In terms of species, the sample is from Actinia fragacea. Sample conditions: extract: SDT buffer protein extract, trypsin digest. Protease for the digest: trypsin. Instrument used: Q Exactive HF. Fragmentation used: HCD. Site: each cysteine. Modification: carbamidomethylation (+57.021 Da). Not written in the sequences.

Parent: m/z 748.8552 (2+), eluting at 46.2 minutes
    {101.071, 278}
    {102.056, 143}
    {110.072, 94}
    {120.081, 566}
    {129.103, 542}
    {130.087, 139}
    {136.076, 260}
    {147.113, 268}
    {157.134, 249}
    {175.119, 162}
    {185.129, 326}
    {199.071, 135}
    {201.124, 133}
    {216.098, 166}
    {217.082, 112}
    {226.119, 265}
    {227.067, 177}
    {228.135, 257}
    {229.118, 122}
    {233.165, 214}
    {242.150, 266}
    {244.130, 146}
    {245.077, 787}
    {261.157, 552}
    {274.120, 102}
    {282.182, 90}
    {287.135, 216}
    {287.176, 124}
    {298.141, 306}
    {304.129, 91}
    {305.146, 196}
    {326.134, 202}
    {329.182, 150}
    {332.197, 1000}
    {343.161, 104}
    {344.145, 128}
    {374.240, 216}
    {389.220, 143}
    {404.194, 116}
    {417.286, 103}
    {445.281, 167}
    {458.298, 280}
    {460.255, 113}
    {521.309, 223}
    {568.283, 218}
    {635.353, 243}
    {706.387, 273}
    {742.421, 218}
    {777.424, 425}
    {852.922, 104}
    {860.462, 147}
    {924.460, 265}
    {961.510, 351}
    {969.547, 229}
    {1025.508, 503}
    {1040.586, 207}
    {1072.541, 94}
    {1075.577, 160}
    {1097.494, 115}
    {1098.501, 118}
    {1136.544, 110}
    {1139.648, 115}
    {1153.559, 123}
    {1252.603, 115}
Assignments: 147.113 -> y1 +K, 261.157 -> y2 +N, 374.240 -> y3 +L, 521.309 -> y4 +F, 635.353 -> y5 +N, 706.387 -> y6 +A, 777.424 -> y7 +A, 389.220 -> y7++, 924.460 -> y8 +M[Oxidation], 1025.508 -> y9 +T, 1153.559 -> y10 +Q, 245.077 -> b2 +ED, 344.145 -> b3 +V, 129.103 -> y1-H2O, 130.087 -> y1-NH3, 244.130 -> y2-NH3, 860.462 -> y8-CH4SO, 961.510 -> y9-CH4SO, 1136.544 -> y10-NH3, 568.283 -> y10-H2O++, 227.067 -> b2-H2O, 326.134 -> b3-H2O, 102.056 -> a1, 217.082 -> a2, 228.135 -> internal VQ, 329.182 -> internal VQT, 343.161 -> internal DVQ, 404.194 -> internal AANF, 101.071 -> immonium Q, 120.081 -> immonium F
Top candidate: EDVQTM[Oxidation]AANFLNK
P(correct): 0.99
Calculated monoisotopic mass: 1495.6977 Da | Intensity explained: 54% | Cleavages seen: 11 of 12 | Precursor neutral mass: 1495.696 Da